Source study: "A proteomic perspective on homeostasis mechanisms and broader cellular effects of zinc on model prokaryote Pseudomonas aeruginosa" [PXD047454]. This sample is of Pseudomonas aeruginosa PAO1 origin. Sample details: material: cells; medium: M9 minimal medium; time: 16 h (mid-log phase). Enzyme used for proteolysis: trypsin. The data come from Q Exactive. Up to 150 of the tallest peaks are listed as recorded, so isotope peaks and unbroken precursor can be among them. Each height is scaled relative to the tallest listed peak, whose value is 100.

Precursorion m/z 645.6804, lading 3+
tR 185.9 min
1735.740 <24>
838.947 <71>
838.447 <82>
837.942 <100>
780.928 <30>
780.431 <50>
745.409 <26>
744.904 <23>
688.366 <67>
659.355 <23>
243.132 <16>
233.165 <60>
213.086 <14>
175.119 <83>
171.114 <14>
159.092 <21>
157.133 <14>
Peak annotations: -
Best hit: no confident match
Observed mass: 1934.019 Da